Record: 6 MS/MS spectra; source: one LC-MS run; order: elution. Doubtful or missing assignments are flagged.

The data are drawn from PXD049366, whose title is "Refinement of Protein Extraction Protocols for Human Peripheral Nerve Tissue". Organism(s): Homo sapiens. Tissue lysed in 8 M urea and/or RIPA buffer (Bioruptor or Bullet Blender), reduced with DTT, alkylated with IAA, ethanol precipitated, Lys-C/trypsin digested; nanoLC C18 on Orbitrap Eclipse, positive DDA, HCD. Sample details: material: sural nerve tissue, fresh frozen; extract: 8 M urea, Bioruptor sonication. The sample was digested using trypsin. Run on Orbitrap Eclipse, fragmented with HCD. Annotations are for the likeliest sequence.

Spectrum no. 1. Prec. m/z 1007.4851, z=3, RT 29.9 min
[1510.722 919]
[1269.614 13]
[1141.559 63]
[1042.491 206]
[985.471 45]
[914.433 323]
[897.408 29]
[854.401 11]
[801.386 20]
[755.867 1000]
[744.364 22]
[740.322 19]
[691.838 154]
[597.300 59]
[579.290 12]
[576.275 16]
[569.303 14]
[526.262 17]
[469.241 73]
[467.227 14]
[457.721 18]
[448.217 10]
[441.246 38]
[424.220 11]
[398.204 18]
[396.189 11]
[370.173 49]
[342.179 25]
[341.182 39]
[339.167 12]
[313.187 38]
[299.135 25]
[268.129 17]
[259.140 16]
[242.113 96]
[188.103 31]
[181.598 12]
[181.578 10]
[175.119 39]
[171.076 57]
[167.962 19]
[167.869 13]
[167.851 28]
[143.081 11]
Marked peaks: 175.119: y1 +R, 341.182: y6^2+, 448.217: b4, 576.275: b6 +AG, 691.838: y12-H2O^2+, 268.129: b3-NH3, 801.386: b15-NH3^2+
Peptide call: LGNYAGAVQDC[+57.0215]ERAIC[+57.0215]IDPAYSKAYGR selected as M+2
Match confidence: 55%
Could also be: NTLFNLSNFLDKSGSHGYDMSTFIRR [10%]

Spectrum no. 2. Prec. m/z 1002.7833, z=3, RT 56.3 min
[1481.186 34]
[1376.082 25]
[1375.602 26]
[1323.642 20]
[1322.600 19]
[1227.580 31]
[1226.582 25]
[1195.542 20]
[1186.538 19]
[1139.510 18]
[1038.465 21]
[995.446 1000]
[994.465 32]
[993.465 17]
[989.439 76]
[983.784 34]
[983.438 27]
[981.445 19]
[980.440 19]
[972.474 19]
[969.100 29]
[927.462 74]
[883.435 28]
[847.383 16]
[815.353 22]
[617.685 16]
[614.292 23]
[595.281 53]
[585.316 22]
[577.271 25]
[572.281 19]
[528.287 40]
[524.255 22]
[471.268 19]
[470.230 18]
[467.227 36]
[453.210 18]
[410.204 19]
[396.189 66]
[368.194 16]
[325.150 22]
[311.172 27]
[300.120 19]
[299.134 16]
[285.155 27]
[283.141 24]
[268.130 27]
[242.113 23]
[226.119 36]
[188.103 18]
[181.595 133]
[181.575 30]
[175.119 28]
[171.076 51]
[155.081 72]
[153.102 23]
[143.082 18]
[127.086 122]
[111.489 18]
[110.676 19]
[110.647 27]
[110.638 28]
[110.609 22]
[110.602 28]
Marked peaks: 175.119: y1 +R, 453.210: y3 +YD, 983.438: y14^2+, 847.383: b15^2+
Peptide call: RAASAIYSGYIFDYDYYRDDFYDR selected as M+1
Match confidence: 35%
Could also be: -

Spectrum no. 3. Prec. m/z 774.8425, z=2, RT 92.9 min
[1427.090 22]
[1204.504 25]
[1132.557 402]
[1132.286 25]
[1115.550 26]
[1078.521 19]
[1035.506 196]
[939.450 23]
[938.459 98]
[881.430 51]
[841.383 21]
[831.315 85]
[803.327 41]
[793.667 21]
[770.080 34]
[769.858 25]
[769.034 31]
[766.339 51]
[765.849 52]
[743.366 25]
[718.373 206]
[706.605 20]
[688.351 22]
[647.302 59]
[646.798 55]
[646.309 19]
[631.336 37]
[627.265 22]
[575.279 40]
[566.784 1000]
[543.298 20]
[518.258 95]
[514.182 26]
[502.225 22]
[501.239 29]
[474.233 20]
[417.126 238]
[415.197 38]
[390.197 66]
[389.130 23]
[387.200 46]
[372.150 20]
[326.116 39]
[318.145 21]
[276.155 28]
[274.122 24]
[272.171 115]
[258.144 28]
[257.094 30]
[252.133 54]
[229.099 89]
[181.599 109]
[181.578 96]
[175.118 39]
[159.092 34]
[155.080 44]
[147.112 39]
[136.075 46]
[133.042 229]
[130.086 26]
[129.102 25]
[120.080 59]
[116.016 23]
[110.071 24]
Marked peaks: 147.112: y1 +K, 276.155: y2 +E, 390.197: y3 +N, 518.258: y4 +Q, 631.336: y5 +L, 718.373: y6 +S, 881.430: y7 +Y, 938.459: y8 +G, 1035.506: y9 +P, 1132.557: y10 +P, 566.784: y10^2+, 646.798: y11^2+ +C[+57.0215], 257.094: b2 +C[+39.9949]I, 417.126: b3 +C[+57.0215], 514.182: b4 +P, 831.315: b7 +PGY, 129.102: y1-H2O, 130.086: y1-NH3, 258.144: y2-H2O, 116.016: a1, 229.099: a2, 389.130: a3, 766.339: precursor-NH3^2+, 155.080: internal PG, 252.133: internal PPG, 274.122: internal IC[+57.0215], 318.145: internal PGY, 372.150: internal QNE, 415.197: internal PPGY, 502.225: internal PPGYS, 133.042: Imm-C(cam), 136.075: Imm-Y, 647.302: y11^2+ M+1
Peptide call: C[+39.9949]IC[+57.0215]PPGYSLQNEK
Match confidence: 75%
Could also be: -

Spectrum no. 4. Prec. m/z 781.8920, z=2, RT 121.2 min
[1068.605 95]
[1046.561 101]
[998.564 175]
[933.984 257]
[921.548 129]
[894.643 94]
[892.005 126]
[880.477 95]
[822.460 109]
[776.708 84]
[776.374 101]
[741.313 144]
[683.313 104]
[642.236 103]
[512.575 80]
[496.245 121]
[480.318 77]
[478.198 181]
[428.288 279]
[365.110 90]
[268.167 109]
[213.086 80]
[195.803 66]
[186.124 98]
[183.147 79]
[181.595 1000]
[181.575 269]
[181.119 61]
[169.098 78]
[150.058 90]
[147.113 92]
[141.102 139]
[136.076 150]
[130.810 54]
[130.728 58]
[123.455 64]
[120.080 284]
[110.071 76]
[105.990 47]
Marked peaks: 150.058: y1 +M, 642.236: y5, 741.313: y6 +V, 268.167: b3 +GPL, 480.318: b5 +LV, 822.460: b8 +QDV, 921.548: b9 +V, 1068.605: b10 +F, 120.080: Imm-F
Peptide call: GPLLVQDVVFTDEM
Match confidence: 90%
Could also be: -
Elemental formula: C70H111N15O23S; Bond coverage: 6 of 13

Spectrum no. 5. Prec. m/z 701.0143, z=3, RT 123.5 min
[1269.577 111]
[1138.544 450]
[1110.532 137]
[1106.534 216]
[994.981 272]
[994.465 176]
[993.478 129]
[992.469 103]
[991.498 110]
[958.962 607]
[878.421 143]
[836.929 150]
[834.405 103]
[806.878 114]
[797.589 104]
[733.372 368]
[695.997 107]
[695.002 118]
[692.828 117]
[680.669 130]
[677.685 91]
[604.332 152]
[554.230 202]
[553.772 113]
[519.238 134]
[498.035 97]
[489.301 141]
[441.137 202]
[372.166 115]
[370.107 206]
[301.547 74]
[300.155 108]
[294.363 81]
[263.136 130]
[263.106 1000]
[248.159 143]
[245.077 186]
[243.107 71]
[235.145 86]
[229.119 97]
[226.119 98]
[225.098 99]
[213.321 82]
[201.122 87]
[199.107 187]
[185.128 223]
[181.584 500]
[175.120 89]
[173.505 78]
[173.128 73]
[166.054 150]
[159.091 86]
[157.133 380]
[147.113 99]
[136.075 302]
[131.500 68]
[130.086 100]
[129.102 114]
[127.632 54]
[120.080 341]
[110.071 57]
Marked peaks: 147.113: y1 +K, 248.159: y2 +T, 489.301: y4 +IQ, 604.332: y5 +D, 733.372: y6 +E, 1110.532: y9 +DYV, 958.962: y16^2+, 994.465: y17^2+ +A, 185.128: b2 +LA, 300.155: b3 +D, 878.421: b8, 991.498: b9 +I, 1106.534: b10 +D, 1269.577: b11 +Y, 129.102: y1-H2O, 130.086: y1-NH3, 157.133: a2, 695.002: precursor-H2O^3+, 136.075: Imm-Y
Peptide call: LADEINSIIDYVEDIQTK plus a sodium ion in place of a proton (+21.982 Da), site not determined
Match confidence: 90%
Could also be: -

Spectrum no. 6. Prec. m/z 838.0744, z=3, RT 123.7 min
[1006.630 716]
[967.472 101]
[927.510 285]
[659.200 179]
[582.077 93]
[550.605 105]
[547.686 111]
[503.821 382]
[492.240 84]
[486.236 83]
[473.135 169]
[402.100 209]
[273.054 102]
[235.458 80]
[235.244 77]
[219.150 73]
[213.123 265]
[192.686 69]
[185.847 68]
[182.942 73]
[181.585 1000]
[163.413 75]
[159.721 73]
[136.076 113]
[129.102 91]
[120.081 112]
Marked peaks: 1006.630: y9, 503.821: y9^2+, 927.510: y16^2+, 273.054: b2 +C[+39.9949]E, 402.100: b3 +E, 473.135: b4 +A, 659.200: b6 +GE, 129.102: y1-H2O, 136.076: Imm-Y
Peptide call: C[+39.9949]EEAGEC[+57.0215]PYQVSLPPLTIQLPK
Match confidence: 40%
Could also be: -